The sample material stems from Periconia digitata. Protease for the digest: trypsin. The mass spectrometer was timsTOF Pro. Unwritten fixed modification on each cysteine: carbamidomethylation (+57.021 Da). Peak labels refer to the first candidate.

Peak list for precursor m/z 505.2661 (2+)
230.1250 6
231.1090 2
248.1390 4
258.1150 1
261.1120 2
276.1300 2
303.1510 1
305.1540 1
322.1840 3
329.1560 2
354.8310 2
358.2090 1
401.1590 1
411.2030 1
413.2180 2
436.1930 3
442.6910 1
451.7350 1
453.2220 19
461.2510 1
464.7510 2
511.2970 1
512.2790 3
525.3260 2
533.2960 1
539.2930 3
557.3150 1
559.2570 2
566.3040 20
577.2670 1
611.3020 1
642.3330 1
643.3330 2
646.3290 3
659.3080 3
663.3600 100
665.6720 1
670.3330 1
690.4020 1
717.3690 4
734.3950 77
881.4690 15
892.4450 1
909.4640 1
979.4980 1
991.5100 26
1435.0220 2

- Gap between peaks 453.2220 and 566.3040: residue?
  The gap amounts to 113.0820; the matching residue is leucine or isoleucine (L/I) at residue mass 113.0841.

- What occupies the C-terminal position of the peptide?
  R = arginine.

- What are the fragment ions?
  y(2) +FR 322.18, y(3) +M 453.22, y(4) +I 566.30, y(5) +P 663.36, y(6) +A 734.40, y(7) +F 881.47, b(2) +QF 276.13, b(5) +API 557.32, y(2)-NH3 305.15, y(3)-NH3 436.19, y(5)-NH3 646.33, y(6)-NH3 717.37, b(3)-H2O 329.16, b(5)-H2O 539.29, b(6)-H2O 670.33, a(2) 248.14, int. APIM 413.22

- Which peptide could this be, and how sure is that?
  1. QFAPIMFR [99%]